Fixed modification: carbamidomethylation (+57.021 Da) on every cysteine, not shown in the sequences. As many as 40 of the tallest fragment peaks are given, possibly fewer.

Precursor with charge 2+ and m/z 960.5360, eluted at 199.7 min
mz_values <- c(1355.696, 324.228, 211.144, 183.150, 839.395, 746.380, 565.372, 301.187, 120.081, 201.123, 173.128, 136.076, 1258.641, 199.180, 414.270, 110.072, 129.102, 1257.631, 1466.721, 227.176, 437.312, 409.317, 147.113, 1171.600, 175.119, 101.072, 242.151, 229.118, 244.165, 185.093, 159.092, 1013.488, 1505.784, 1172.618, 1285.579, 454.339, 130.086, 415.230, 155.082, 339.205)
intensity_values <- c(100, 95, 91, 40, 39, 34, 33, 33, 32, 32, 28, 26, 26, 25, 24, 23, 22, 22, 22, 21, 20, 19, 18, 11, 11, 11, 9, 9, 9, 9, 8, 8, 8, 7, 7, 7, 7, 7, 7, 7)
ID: PLLIQPSPSLQPSFNPGK [high]
Theoretical neutral mass: 1919.0516 Da; Intensity explained: 79%; Backbone bonds with an ion: 10 of 17
What each peak is:
* 101.072 = imm. Q
* 120.081 = imm. F
* 129.102 = y1-H2O
* 130.086 = y1-NH3
* 147.113 = y1
* 155.082 = internal-PG
* 173.128 = internal-SL-CO
* 183.150 = a2
* 185.093 = internal-PS
* 199.180 = internal-LL-CO
* 201.123 = internal-SL
* 211.144 = b2
* 227.176 = internal-LL
* 242.151 = internal-IQ
* 301.187 = y3
* 324.228 = b3
* 339.205 = internal-IQP
* 409.317 = a4
* 415.230 = y4
* 437.312 = b4
* 565.372 = b5
* 746.380 = y7
* 1171.600 = y11
* 1258.641 = y12
* 1355.696 = y13
* 1466.721 = y14-NH3

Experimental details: Taxon: Homo sapiens. Recorded for this sample: material: cell line; strain: TOV112D. Digestion protease: trypsin. The spectra were recorded with HCD fragmentation.